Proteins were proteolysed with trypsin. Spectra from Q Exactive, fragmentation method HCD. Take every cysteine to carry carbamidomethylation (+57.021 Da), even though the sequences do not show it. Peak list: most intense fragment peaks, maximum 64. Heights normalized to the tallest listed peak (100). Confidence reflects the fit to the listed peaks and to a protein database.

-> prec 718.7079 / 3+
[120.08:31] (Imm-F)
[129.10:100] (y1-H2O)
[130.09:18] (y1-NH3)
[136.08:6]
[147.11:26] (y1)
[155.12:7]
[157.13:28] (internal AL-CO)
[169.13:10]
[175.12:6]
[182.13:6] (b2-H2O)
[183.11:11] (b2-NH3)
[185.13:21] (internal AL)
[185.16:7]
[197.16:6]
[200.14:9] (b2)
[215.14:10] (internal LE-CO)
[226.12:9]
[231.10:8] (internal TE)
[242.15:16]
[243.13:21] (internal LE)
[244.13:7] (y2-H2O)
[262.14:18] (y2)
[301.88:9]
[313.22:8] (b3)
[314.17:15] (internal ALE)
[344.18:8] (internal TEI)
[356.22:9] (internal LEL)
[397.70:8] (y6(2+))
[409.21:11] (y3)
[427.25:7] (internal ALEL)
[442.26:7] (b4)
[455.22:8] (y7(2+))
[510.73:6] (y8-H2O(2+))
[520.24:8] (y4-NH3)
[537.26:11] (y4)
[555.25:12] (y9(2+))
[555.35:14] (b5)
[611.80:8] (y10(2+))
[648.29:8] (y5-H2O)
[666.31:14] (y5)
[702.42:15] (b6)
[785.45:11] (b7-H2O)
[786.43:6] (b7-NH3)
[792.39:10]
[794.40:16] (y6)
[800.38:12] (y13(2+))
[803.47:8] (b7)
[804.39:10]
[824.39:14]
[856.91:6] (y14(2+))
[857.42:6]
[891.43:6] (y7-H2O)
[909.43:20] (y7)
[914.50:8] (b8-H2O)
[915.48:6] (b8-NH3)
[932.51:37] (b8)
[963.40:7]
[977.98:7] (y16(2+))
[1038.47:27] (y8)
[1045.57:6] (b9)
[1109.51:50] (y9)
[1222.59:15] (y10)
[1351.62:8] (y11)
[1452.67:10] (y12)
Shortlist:
- KALELFTEIAEDKEQFDK | 0.99
Chemical formula: C97H152N22O33; Error: +5.9 ppm; Bonds covered: 16 of 17; Stretches of unproven order: K1-A2